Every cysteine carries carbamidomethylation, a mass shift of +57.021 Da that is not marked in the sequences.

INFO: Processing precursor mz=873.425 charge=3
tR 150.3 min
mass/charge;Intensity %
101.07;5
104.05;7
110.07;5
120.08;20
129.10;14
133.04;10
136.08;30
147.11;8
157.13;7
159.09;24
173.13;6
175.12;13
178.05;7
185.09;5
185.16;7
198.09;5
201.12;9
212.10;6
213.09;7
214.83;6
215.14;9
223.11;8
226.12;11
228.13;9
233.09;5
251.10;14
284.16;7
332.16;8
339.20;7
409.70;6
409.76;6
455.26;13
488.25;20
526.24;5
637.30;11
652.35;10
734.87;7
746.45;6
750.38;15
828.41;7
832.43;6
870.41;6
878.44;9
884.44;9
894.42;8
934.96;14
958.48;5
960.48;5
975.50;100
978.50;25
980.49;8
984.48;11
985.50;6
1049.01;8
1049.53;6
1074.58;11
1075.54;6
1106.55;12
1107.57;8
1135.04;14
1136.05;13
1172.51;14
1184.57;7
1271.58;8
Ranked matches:
1. YSVGDEVTIADVCLVPQLYNANR + a sodium ion in place of a proton (+21.982 Da) (site open)	90%
Annotated peaks:
975.50 y8
136.08 imm(Y)
488.25 y8(2+)
750.38 y6
1135.04 y20(2+)
934.96 y16(2+)
1172.51 b11
251.10 b2
175.12 y1
1106.55 y19(2+)
226.12 internal PQ
984.48 y17(2+)
637.30 y5
1074.58 y9
133.04 imm(C(cam))
878.44 y7
215.14 internal TI
201.12 internal VT
884.44 y15(2+)
1049.01 y18(2+)
332.16 b3-H2O
223.11 a2
1271.58 b12
339.20 internal PQL
1184.57 y21(2+)
173.13 internal VT-CO
101.07 imm(Q)
958.48 y8-NH3
233.09 b2-H2O

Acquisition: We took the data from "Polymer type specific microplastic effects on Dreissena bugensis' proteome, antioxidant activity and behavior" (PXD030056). The material is from Dreissena rostriformis bugensis. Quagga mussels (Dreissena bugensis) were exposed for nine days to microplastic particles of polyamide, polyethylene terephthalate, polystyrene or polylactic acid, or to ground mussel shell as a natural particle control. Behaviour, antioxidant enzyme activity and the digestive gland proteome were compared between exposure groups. Experimental condition: material: digestive gland. Digestion enzyme: trypsin. For these measurements the instrument was Q Exactive HF-X.